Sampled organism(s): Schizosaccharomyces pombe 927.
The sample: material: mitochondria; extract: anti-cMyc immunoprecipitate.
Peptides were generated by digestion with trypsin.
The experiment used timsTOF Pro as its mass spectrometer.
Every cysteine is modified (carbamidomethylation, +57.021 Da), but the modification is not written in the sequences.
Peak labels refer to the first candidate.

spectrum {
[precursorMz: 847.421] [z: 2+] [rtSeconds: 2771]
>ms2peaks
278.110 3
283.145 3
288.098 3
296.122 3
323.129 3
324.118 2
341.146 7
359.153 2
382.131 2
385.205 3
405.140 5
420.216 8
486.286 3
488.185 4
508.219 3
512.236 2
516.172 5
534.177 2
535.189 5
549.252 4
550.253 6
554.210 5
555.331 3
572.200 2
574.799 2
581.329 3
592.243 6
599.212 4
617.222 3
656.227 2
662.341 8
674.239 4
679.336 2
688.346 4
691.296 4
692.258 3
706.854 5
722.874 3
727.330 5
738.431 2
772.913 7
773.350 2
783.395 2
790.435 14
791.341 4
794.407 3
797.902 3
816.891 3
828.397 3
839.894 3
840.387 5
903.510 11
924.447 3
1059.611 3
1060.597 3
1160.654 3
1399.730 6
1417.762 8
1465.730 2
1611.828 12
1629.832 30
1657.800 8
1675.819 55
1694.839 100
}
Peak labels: y4 = 420.216, y5 = 549.252, y6 = 662.341, y7 = 790.435, y8 = 903.510, y10 = 1059.611, y11 = 1160.654, y13 = 1417.762, b3 = 405.140, b4 = 534.177, b6 = 692.258, y13-H2O = 1399.730, b3-CH4SO = 341.146, b4-H2O = 516.172, b5-H2O = 617.222, b6-H2O = 674.239, b7-CH4SO = 727.330
Best candidate: EM(ox)QETGVIKLEGESK, secure, 99%
Molecular formula: C70H120N18O28S | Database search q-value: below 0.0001 | Taxon: Schizosaccharomyces pombe | Precursor neutral mass: 1692.827 Da